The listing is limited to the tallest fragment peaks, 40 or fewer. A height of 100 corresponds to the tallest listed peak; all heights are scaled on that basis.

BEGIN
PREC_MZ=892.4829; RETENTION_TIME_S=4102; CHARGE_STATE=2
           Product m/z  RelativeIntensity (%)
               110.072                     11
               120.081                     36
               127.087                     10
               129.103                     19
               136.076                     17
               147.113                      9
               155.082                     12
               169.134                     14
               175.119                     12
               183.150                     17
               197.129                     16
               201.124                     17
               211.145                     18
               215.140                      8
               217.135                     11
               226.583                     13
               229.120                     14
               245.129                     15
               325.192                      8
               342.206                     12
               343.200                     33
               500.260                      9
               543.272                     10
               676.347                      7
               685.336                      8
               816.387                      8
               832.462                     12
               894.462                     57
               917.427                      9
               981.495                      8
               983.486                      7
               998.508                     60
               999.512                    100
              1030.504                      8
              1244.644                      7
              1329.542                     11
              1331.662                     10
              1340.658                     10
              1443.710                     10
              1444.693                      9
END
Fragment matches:
y1 +R	175.12
y5	676.35
y9	998.51
b2 +EV	229.12
b3 +L	342.21
y9-NH3	981.50
a2	201.12
immonium F	120.08
Best candidate: EVLLSMLPPGAPEQFR (good)
PTMs: none
Chemical formula: C81H130N20O23S
Precursor error: +9.8 ppm
Share of listed intensity explained: 24%
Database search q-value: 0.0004
Precursor neutral mass: 1782.951 Da

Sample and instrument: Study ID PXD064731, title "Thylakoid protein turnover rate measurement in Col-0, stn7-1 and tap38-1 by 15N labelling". The sample was prepared from Arabidopsis thaliana. Experimental condition: strain: Col-0; genotype: wild type; treatment: 15N metabolic labelling. Protease: trypsin. Acquisition details: instrument Orbitrap Exploris 240, fragmentation HCD.